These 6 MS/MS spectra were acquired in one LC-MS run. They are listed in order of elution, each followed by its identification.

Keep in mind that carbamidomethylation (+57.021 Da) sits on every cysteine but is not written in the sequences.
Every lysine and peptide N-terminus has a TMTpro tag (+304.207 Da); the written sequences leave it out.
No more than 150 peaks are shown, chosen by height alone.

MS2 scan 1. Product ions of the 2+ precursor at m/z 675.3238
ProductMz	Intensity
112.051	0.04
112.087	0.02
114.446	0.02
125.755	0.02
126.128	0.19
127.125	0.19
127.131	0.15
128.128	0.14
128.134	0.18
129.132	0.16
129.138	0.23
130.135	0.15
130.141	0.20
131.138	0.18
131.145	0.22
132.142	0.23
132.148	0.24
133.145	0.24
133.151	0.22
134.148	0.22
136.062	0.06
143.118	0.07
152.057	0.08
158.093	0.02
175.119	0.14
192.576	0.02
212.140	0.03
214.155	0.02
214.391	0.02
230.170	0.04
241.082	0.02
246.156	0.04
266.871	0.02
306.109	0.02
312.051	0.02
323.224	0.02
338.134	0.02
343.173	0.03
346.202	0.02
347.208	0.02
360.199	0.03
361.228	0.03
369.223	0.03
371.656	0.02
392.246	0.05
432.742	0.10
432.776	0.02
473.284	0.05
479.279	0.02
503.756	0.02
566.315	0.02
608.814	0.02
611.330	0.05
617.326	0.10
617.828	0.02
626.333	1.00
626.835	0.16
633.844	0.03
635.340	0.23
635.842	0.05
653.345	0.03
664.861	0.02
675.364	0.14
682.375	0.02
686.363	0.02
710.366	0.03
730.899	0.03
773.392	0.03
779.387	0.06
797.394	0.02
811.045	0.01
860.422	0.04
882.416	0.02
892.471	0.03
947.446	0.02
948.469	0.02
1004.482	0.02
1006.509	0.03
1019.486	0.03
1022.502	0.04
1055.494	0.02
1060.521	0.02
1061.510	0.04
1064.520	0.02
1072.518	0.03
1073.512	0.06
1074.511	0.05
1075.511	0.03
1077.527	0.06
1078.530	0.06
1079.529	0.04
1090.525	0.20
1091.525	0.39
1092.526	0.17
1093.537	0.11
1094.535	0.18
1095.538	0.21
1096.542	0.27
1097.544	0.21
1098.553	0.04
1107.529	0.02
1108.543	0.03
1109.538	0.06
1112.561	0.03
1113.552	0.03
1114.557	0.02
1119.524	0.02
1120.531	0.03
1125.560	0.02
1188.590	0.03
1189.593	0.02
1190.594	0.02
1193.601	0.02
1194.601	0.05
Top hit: SSSSGS(+79.97)LNAR (confidence 98%)
Precursor error: +1.6 ppm
From protein: Coiled-coil domain-containing protein 186 (CCDC186, Q7Z3E2)
Precursor neutral mass: 1348.633 Da
Assigned peaks:
- 175.119: y1
- 246.156: y2
- 360.199: y3
- 473.284: y4
- 392.246: b1
- 479.279: b2
- 566.315: b3
- 653.345: b4
- 710.366: b5
- 158.093: y1-NH3
- 343.173: y3-NH3
- 686.363: y7-H3PO4
- 773.392: y8-H3PO4
- 860.422: y9-H3PO4
- 779.387: b6-H3PO4
- 892.471: b7-H3PO4
- 1006.509: b8-H3PO4
- 682.375: a5
- 626.333: precursor-H3PO4 2+
- 112.087: imm(R-NH3)
- 126.128: tag reporter
- 127.125: tag reporter
- 127.131: tag reporter
- 128.128: tag reporter
- 128.134: tag reporter
- 129.132: tag reporter
- 129.138: tag reporter
- 130.135: tag reporter
- 130.141: tag reporter
- 131.138: tag reporter
- 131.145: tag reporter
- 132.142: tag reporter
- 132.148: tag reporter
- 133.145: tag reporter
- 133.151: tag reporter
- 134.148: tag reporter
- 626.835: precursor-H3PO4 2+ M+1

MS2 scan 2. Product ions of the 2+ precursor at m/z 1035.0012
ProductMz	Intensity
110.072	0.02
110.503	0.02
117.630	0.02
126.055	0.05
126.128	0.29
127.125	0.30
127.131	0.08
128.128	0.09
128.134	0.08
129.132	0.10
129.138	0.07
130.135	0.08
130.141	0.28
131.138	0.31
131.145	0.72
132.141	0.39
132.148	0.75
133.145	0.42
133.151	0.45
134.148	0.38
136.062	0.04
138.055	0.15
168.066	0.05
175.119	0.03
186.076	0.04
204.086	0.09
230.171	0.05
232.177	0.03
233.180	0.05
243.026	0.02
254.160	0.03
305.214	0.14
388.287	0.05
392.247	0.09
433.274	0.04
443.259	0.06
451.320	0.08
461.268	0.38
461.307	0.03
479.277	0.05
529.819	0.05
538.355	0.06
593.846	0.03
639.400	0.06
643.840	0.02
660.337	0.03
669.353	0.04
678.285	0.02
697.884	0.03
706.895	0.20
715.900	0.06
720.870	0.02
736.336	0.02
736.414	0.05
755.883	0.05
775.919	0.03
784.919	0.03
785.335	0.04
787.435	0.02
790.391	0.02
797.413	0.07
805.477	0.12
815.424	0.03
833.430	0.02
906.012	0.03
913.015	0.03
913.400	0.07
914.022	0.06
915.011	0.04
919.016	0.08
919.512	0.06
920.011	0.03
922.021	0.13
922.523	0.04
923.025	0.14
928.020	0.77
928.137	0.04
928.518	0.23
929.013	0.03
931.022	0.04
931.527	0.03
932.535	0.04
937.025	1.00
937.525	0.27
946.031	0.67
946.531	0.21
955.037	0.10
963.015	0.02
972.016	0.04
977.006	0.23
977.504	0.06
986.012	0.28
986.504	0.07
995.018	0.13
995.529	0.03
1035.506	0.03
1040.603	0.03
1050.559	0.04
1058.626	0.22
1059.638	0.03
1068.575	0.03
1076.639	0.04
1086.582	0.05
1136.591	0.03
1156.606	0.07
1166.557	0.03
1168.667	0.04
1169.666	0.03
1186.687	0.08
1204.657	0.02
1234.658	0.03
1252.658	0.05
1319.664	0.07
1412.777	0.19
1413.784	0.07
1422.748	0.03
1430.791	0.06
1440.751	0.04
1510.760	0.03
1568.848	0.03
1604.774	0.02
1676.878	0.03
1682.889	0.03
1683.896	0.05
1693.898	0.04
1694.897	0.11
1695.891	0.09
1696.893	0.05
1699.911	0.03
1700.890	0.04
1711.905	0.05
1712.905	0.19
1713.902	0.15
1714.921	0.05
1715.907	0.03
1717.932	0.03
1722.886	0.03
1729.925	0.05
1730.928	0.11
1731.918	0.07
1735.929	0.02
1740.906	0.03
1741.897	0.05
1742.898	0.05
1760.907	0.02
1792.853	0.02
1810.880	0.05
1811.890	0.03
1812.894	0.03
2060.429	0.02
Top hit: SS(+79.97)PEQPRPS(+79.97)TSK (confidence 90%) / SS(+79.97)PEQPRPST(+79.97)SK (confidence 5%)
Precursor error: -0.5 ppm
From protein: Protein PML (PML, P29590)
Precursor neutral mass: 2067.988 Da
Assigned peaks, taking the likeliest candidate:
- 451.320: y1
- 538.355: y2
- 639.400: y3
- 1156.606: y7
- 1510.760: y10
- 755.883: y10 2+
- 392.247: b1
- 785.335: b4
- 913.400: b5
- 1166.557: b7
- 805.477: y5-H3PO4
- 1058.626: y7-H3PO4
- 529.819: y7-H3PO4 2+
- 1186.687: y8-H3PO4
- 593.846: y8-H3PO4 2+
- 1412.777: y10-H3PO4
- 706.895: y10-H3PO4 2+
- 790.391: y11-H3PO4 2+
- 461.268: b2-H3PO4
- 815.424: b5-H3PO4
- 1068.575: b7-H3PO4
- 986.012: precursor-H3PO4 2+
- 305.214: cleaved tag
- 126.128: tag reporter
- 127.125: tag reporter
- 127.131: tag reporter
- 128.128: tag reporter
- 128.134: tag reporter
- 129.132: tag reporter
- 129.138: tag reporter
- 130.135: tag reporter
- 130.141: tag reporter
- 131.138: tag reporter
- 131.145: tag reporter
- 132.141: tag reporter
- 132.148: tag reporter
- 133.145: tag reporter
- 133.151: tag reporter
- 134.148: tag reporter
- 1059.638: y7-H3PO4 M+1
- 1413.784: y10-H3PO4 M+1

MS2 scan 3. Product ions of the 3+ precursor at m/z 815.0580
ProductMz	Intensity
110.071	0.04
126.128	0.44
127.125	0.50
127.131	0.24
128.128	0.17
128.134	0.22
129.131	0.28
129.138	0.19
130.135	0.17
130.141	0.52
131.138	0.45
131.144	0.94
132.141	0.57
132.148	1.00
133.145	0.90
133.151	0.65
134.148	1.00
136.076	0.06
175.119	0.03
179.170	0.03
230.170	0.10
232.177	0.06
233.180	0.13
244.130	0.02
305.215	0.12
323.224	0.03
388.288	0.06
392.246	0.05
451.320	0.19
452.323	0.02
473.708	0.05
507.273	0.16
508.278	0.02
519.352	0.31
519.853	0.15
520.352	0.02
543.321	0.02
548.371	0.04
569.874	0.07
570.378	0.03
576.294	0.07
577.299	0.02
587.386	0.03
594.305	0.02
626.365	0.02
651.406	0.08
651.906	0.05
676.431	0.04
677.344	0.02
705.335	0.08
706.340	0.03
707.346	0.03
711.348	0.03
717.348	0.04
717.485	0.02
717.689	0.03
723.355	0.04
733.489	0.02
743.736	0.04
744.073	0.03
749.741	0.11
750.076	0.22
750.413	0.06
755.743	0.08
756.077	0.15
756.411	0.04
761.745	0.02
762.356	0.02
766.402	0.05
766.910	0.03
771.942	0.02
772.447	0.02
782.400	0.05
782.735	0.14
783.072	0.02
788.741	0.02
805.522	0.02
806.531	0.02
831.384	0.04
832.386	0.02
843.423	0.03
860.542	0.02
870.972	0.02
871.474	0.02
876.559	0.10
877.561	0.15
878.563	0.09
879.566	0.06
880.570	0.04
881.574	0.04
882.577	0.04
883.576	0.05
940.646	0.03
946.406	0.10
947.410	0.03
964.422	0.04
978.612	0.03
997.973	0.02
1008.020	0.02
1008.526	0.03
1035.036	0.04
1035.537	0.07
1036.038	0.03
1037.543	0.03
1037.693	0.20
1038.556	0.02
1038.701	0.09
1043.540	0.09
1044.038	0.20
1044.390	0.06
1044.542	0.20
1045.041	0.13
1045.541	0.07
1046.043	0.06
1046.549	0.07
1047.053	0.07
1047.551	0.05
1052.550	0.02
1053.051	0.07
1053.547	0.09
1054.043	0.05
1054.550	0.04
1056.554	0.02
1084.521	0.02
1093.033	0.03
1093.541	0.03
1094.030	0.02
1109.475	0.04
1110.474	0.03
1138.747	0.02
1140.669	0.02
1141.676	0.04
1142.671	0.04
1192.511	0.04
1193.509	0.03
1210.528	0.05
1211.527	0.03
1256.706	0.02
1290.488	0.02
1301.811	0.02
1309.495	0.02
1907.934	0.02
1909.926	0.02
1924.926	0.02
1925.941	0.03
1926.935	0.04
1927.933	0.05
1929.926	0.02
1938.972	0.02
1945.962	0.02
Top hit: SDS(+79.97)EGS(+79.97)DYTPGKK (confidence 99%)
Precursor error: -0.7 ppm
From protein: Chromodomain-helicase-DNA-binding protein 4 (CHD4, Q14839)
Precursor neutral mass: 2442.152 Da
Assigned peaks:
- 451.320: y1
- 940.646: y3
- 1037.693: y4
- 519.352: y4 2+
- 1138.747: y5
- 569.874: y5 2+
- 1301.811: y6
- 651.406: y6 2+
- 392.246: b1
- 507.273: b2
- 771.942: y9-H3PO4 2+
- 576.294: b3-H3PO4
- 705.335: b4-H3PO4
- 762.356: b5-H3PO4
- 1044.390: b7-H3PO4
- 782.400: precursor-H3PO4 3+
- 587.386: int. PGK
- 136.076: imm(Y)
- 305.215: cleaved tag
- 126.128: tag reporter
- 127.125: tag reporter
- 127.131: tag reporter
- 128.128: tag reporter
- 128.134: tag reporter
- 129.131: tag reporter
- 129.138: tag reporter
- 130.135: tag reporter
- 130.141: tag reporter
- 131.138: tag reporter
- 131.144: tag reporter
- 132.141: tag reporter
- 132.148: tag reporter
- 133.145: tag reporter
- 133.151: tag reporter
- 134.148: tag reporter
- 452.323: y1 M+1
- 508.278: b2 M+1
- 519.853: y4 2+ M+1
- 520.352: y4 2+ M+2
- 570.378: y5 2+ M+1
- 577.299: b3-H3PO4 M+1
- 651.906: y6 2+ M+1
- 706.340: b4-H3PO4 M+1
- 772.447: y9-H3PO4 2+ M+1
- 782.735: precursor-H3PO4 3+ M+1
- 783.072: precursor-H3PO4 3+ M+2
- 1038.701: y4 M+1

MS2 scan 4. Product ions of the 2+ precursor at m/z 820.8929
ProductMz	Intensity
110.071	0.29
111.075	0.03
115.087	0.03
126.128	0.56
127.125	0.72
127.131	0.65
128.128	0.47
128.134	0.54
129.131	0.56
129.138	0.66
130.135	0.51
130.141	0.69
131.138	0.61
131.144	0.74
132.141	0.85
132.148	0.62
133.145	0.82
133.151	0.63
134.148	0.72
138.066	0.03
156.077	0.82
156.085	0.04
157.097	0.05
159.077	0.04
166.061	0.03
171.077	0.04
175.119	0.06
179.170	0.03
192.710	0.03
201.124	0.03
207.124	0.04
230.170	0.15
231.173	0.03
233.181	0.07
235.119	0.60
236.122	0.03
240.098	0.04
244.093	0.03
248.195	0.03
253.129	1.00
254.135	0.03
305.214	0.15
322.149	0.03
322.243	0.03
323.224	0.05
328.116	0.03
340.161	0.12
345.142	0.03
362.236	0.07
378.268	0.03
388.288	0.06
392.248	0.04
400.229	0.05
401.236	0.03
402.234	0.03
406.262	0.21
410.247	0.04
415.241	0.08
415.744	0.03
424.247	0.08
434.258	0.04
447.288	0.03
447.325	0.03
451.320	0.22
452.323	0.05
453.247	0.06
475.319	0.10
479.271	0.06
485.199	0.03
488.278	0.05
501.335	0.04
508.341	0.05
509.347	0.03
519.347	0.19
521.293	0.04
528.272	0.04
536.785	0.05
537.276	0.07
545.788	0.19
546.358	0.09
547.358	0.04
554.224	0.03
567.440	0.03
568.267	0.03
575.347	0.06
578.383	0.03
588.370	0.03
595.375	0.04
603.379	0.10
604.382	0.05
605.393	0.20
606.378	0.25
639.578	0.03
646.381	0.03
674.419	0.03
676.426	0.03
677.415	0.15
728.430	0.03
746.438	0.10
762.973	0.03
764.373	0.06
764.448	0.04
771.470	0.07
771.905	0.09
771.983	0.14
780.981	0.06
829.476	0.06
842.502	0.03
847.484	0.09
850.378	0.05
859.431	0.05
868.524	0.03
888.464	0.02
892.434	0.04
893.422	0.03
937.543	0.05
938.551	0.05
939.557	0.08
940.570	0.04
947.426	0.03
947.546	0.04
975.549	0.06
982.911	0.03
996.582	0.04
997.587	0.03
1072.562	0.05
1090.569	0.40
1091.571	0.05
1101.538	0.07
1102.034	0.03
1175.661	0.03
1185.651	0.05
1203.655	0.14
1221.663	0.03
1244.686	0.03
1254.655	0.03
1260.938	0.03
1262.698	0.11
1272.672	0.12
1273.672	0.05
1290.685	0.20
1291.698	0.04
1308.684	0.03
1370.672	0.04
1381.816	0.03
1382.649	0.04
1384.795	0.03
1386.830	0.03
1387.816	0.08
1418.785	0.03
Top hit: TLSAST(+79.97)QDLSPH (confidence 90%) / TLSAS(+79.97)TQDLSPH (confidence 5%)
Precursor error: -4.1 ppm
From protein: Kinesin light chain 3 (KLC3, Q6P597)
Precursor neutral mass: 1639.771 Da
Assigned peaks, taking the likeliest candidate:
- 156.077: y1
- 253.129: y2
- 340.161: y3
- 453.247: y4
- 568.267: y5
- 406.262: b1
- 519.347: b2
- 606.378: b3
- 677.415: b4
- 764.448: b5
- 138.066: y1-H2O
- 235.119: y2-H2O
- 322.149: y3-H2O
- 501.335: b2-H2O
- 588.370: b3-H2O
- 746.438: b5-H2O
- 847.484: b6-H3PO4
- 975.549: b7-H3PO4
- 1090.569: b8-H3PO4
- 1203.655: b9-H3PO4
- 1290.685: b10-H3PO4
- 378.268: a1
- 578.383: a3
- 771.905: precursor-H3PO4 2+
- 159.077: int. SA
- 201.124: int. LS
- 244.093: int. QD
- 110.071: imm(H)
- 305.214: cleaved tag
- 126.128: tag reporter
- 127.125: tag reporter
- 127.131: tag reporter
- 128.128: tag reporter
- 128.134: tag reporter
- 129.131: tag reporter
- 129.138: tag reporter
- 130.135: tag reporter
- 130.141: tag reporter
- 131.138: tag reporter
- 131.144: tag reporter
- 132.141: tag reporter
- 132.148: tag reporter
- 133.145: tag reporter
- 133.151: tag reporter
- 134.148: tag reporter
- 111.075: imm(H) M+1
- 236.122: y2-H2O M+1
- 254.135: y2 M+1
- 1091.571: b8-H3PO4 M+1
- 1291.698: b10-H3PO4 M+1

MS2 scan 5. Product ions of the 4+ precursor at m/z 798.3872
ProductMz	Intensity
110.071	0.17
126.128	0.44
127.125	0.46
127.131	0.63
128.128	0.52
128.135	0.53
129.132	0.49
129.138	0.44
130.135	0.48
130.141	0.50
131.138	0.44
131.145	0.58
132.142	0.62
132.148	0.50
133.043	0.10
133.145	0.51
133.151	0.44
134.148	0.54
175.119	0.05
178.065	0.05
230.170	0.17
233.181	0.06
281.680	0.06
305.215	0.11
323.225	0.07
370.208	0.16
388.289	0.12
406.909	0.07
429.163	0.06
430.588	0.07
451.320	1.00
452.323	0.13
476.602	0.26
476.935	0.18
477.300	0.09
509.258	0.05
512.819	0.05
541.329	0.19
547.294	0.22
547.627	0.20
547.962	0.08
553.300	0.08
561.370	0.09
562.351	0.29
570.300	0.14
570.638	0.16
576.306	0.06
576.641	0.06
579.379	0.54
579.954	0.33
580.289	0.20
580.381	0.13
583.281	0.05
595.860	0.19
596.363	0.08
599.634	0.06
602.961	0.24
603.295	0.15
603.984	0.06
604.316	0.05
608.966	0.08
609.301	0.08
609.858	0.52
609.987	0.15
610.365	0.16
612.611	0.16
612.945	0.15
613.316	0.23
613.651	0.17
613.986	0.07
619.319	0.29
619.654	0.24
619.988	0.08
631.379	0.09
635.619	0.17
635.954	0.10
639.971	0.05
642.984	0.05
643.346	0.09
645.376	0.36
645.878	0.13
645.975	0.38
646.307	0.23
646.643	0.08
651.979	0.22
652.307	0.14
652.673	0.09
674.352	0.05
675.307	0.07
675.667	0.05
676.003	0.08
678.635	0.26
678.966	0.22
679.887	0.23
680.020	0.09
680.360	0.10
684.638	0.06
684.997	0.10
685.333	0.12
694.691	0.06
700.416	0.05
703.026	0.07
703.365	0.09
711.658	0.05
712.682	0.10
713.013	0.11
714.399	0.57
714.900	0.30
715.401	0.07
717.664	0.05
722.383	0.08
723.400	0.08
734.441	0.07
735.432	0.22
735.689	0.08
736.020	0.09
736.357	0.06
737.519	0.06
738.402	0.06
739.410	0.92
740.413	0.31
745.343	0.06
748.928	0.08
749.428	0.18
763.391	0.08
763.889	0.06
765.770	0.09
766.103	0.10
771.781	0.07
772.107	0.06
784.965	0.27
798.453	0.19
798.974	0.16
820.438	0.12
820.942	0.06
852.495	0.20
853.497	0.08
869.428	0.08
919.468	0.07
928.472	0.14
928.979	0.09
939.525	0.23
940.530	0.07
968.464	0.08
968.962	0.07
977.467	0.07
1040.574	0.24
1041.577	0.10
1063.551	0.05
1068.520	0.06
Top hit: KSEAGHAS(+79.97)S(+79.97)PDSEVTSLCQK (confidence 95%)
Precursor error: -1.2 ppm
From protein: Zinc finger CCHC domain-containing protein 8 (ZCCHC8, Q6NZY4)
Precursor neutral mass: 3189.520 Da
Assigned peaks:
- 451.320: y1
- 579.379: y2
- 739.410: y3
- 370.208: y3 2+
- 852.495: y4
- 939.525: y5
- 1040.574: y6
- 737.519: b1
- 477.300: b3 2+
- 512.819: b4 2+
- 541.329: b5 2+
- 609.858: b6 2+
- 406.909: b6 3+
- 645.376: b7 2+
- 430.588: b7 3+
- 612.611: b11 3+
- 684.638: b13 3+
- 717.664: b14 3+
- 561.370: y2-H2O
- 562.351: y2-NH3
- 281.680: y2-NH3 2+
- 722.383: y3-NH3
- 679.887: b8-H3PO4 2+
- 763.391: b9-H3PO4 2+
- 869.428: b11-H3PO4 2+
- 977.467: b13-H3PO4 2+
- 429.163: int. PDSE
- 110.071: imm(H)
- 133.043: imm(C(cam))
- 305.215: cleaved tag
- 126.128: tag reporter
- 127.125: tag reporter
- 127.131: tag reporter
- 128.128: tag reporter
- 128.135: tag reporter
- 129.132: tag reporter
- 129.138: tag reporter
- 130.135: tag reporter
- 130.141: tag reporter
- 131.138: tag reporter
- 131.145: tag reporter
- 132.142: tag reporter
- 132.148: tag reporter
- 133.145: tag reporter
- 133.151: tag reporter
- 134.148: tag reporter
- 452.323: y1 M+1
- 580.381: y2 M+1
- 610.365: b6 2+ M+1
- 612.945: b11 3+ M+1
- 645.878: b7 2+ M+1
- 740.413: y3 M+1
- 763.889: b9-H3PO4 2+ M+1
- 853.497: y4 M+1
- 940.530: y5 M+1
- 1041.577: y6 M+1

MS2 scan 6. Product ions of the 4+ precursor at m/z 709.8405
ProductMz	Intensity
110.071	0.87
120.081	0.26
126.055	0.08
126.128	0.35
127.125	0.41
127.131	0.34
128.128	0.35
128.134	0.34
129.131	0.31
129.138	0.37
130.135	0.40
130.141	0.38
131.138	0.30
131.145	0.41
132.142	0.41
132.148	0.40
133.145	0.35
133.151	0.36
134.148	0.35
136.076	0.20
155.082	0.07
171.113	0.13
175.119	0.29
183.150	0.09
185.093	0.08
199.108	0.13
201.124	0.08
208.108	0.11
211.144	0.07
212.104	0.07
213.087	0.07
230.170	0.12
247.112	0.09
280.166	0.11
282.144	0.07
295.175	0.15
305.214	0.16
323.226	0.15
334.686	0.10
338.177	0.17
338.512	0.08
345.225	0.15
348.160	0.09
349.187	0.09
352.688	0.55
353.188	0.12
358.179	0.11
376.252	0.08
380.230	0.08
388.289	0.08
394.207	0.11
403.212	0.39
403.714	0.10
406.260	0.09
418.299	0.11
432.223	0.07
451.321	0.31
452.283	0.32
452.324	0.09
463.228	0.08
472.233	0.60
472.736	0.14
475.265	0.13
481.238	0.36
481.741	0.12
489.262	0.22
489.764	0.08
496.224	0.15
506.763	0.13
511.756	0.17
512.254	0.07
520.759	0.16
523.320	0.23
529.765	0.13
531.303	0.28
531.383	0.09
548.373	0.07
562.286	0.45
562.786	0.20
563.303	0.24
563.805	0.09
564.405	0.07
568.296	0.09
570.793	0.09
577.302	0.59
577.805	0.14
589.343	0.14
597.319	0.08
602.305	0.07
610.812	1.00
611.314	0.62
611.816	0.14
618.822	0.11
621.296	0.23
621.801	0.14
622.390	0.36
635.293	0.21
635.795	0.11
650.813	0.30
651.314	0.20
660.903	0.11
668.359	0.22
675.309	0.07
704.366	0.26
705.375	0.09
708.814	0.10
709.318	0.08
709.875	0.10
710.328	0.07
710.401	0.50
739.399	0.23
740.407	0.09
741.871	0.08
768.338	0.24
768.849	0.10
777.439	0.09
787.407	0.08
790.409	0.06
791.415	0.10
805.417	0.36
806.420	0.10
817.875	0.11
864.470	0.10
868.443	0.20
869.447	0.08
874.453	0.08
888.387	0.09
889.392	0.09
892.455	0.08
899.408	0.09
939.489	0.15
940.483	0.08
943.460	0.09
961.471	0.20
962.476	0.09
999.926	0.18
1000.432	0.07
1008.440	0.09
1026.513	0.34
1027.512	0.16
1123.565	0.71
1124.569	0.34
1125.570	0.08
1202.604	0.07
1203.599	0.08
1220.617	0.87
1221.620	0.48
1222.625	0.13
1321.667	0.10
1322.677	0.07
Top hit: FHDTSS(+79.97)PLM(+15.99)VTPPSAEAHWAVR (confidence 95%)
Precursor error: -1.7 ppm
From protein: Epidermal growth factor receptor substrate 15-like 1 (EPS15L1, Q9UBC2)
Precursor neutral mass: 2835.333 Da
Assigned peaks:
- 175.119: y1
- 345.225: y3
- 531.303: y4
- 668.359: y5
- 334.686: y5 2+
- 739.399: y6
- 868.443: y7
- 939.489: y8
- 1026.513: y9
- 1123.565: y10
- 562.286: y10 2+
- 1220.617: y11
- 610.812: y11 2+
- 1321.667: y12
- 452.283: b1
- 589.343: b2
- 295.175: b2 2+
- 704.366: b3
- 352.688: b3 2+
- 805.417: b4
- 403.212: b4 2+
- 892.455: b5
- 635.293: b8 2+
- 1202.604: y11-H2O
- 1203.599: y11-NH3
- 602.305: y11-NH3 2+
- 787.407: b4-H2O
- 394.207: b4-H2O 2+
- 961.471: b6-H3PO4
- 481.238: b6-H3PO4 2+
- 529.765: b7-H3PO4 2+
- 171.113: int. AV
- 183.150: int. PL-CO
- 185.093: int. PS
- 199.108: int. TP
- 201.124: int. VT
- 211.144: int. PL
- 247.112: int. M(+15.99)V
- 282.144: int. PPS
- 348.160: int. M(+15.99)VT
- 358.179: int. PLM(+15.99)
- 110.071: imm(H)
- 120.081: imm(F)
- 305.214: cleaved tag
- 126.128: tag reporter
- 127.125: tag reporter
- 127.131: tag reporter
- 128.128: tag reporter
- 128.134: tag reporter
- 129.131: tag reporter
- 129.138: tag reporter
- 130.135: tag reporter
- 130.141: tag reporter
- 131.138: tag reporter
- 131.145: tag reporter
- 132.142: tag reporter
- 132.148: tag reporter
- 133.145: tag reporter
- 133.151: tag reporter
- 134.148: tag reporter
- 353.188: b3 2+ M+1
- 403.714: b4 2+ M+1
- 481.741: b6-H3PO4 2+ M+1
- 562.786: y10 2+ M+1
- 611.314: y11 2+ M+1
- 611.816: y11 2+ M+2
- 635.795: b8 2+ M+1
- 705.375: b3 M+1
- 740.407: y6 M+1
- 806.420: b4 M+1
- 869.447: y7 M+1
- 962.476: b6-H3PO4 M+1
- 1027.512: y9 M+1
- 1124.569: y10 M+1
- 1125.570: y10 M+2
- 1221.620: y11 M+1
- 1222.625: y11 M+2
- 1322.677: y12 M+1

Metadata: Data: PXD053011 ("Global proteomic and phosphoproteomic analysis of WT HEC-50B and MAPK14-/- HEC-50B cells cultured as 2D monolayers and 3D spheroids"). The sample was obtained from Homo sapiens. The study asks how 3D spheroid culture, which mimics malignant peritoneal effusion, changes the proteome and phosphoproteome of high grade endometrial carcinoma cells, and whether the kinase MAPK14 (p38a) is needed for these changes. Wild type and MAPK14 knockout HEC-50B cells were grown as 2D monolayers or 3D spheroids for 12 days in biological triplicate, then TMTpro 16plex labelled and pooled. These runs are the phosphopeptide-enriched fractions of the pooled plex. Sample conditions: strain: HEC-50B; material: cells; time: 12 days culture; extract: phosphopeptides (Fe-NTA enrichment); mixed conditions: wild type and MAPK14 knockout, 2D monolayer and 3D spheroid; fraction: 1. The proteins underwent trypsin digestion. Fragmentation by HCD; spectra measured on Orbitrap Exploris 480.